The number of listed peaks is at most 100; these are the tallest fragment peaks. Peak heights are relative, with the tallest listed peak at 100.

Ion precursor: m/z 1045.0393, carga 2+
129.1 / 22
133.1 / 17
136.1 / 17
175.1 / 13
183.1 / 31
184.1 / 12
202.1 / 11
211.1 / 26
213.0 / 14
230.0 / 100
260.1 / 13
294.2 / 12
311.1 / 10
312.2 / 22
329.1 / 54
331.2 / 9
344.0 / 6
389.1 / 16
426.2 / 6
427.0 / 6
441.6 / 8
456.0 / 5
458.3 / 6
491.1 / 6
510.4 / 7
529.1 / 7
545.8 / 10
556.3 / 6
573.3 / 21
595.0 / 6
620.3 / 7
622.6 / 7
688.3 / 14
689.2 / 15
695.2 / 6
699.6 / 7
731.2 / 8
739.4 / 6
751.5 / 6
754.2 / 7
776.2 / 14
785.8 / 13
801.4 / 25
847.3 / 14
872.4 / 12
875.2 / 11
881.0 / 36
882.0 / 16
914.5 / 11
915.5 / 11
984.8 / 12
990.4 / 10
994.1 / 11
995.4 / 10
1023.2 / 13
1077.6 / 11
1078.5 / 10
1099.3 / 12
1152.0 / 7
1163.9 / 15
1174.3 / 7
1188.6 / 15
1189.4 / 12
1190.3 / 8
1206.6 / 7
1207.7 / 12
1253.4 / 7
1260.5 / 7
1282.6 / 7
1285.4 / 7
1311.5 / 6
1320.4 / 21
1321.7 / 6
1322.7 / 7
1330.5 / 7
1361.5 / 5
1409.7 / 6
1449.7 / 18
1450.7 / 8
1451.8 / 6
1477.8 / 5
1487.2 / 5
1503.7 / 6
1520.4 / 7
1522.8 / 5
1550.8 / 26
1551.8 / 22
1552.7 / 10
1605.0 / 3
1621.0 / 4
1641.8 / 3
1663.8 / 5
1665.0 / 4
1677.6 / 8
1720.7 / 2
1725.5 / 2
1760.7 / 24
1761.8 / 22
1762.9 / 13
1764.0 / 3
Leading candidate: NDVPITEDQYLLDALELK (99%)
Elemental formula: C93H149N21O33
Calculated mass: 2088.0627 Da
Explained intensity: 49%
Source protein: LOC100037176 protein (LOC100037176, A2VD69)
Position in protein: 188-205
Species: Xenopus laevis
What each peak is:
- 260.1: y2
- 389.1: y3
- 573.3: y5
- 688.3: y6
- 801.4: y7
- 914.5: y8
- 1077.6: y9
- 1449.7: y12
- 1550.8: y13
- 776.2: y13++
- 1663.8: y14
- 1760.7: y15
- 881.0: y15++
- 230.0: b2
- 329.1: b3
- 426.2: b4
- 129.1: y1-H2O
- 556.3: y5-NH3
- 1188.6: y10-NH3
- 213.0: b2-NH3
- 311.1: b3-H2O
- 312.2: b3-NH3
- 995.4: b9-NH3
- 202.1: a2
- 1260.5: a11
- 136.1: Imm-Y
- 1189.4: y10-NH3 iso1
- 1450.7: y12 iso1
- 1551.8: y13 iso1
- 1761.8: y15 iso1

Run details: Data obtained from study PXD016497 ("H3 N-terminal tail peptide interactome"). The sample under study is from Xenopus laevis. Experimental condition: material: egg extract; extract: biotinylated H3.3 N-terminal tail peptide pull-down, streptavidin beads. Protein digestion was performed with trypsin. MS instrument: Orbitrap Fusion | fragmentation: HCD. Fragments were measured at unit resolution, so match them within 0.5 m/z.